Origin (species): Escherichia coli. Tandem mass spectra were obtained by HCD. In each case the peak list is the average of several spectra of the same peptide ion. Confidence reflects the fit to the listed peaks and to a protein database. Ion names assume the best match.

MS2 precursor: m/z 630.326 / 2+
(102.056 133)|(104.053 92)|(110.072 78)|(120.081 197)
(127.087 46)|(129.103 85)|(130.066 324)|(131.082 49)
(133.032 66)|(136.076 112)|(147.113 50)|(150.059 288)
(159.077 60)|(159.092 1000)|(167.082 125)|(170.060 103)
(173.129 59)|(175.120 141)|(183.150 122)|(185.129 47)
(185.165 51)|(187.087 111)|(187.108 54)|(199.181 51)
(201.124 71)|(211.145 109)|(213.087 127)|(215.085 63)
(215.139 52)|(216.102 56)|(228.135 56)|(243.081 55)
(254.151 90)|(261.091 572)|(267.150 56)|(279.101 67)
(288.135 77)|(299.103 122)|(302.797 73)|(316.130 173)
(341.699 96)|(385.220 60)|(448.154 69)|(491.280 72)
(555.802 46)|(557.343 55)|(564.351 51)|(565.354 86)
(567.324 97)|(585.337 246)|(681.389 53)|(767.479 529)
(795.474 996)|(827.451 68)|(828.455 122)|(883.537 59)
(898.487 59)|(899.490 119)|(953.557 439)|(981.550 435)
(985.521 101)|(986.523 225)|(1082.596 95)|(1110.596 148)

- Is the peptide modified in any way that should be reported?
  No, none to report.

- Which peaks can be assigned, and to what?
  y1 (150.059); y2 (279.101); b3 (385.220); b5 (585.337); b6++ (341.699); b7 (795.474); b8 (981.550); b8++ (491.280); b9 (1110.596); b9++ (555.802); y2-H2O (261.091); b5-H2O (567.324); a5 (557.343); a7 (767.479); a8 (953.557); a9 (1082.596); internal LS-CO (173.129); internal PL-CO (183.150); internal LS (201.124); internal PL (211.145); internal WE-CO (288.135); internal WE (316.130); imm. E (102.056); imm. M (104.053); imm. W (159.092)

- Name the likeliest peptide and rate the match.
  LRDLSPLWEM (0.99)

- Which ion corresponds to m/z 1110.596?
  You are looking at b9 at m/z 1110.596, which corresponds to the first 9 residues (LRDLSPLWE), charge 1+.

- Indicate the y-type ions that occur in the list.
  y1 and y2.

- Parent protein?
  Cysteine desulfurase IscS (iscS, P0A6B7), residues 380 to 389.